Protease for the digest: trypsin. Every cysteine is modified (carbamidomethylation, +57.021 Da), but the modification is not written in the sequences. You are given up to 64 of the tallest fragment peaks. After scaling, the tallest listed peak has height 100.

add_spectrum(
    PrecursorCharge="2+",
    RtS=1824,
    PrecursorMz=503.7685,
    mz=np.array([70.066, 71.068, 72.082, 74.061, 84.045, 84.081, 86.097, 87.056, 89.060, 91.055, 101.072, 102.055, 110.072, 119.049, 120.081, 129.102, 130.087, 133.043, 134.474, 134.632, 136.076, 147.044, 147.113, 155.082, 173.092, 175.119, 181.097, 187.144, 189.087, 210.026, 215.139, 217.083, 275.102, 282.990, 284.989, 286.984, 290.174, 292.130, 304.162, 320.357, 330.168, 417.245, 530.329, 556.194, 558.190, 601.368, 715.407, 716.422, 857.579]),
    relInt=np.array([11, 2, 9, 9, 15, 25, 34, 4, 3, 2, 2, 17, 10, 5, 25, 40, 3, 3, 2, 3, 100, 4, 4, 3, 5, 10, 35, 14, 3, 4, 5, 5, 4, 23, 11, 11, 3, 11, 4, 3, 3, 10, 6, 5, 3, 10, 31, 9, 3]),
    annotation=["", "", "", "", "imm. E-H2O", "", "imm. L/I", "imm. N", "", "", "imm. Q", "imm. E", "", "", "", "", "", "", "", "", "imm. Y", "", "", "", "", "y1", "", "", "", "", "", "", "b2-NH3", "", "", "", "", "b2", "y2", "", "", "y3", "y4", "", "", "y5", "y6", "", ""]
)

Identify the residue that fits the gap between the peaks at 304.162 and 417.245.
They sit 113.083 apart, and that matches leucine or isoleucine (L/I) (residue mass 113.084).

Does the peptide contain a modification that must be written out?
Negative.

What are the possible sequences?
YQNALIER, probability 99%

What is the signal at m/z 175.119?
The identity of the m/z 175.119 peak is y1: the last residue (R), charge 1+.

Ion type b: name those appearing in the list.
b2.

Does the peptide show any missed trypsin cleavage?
None were missed.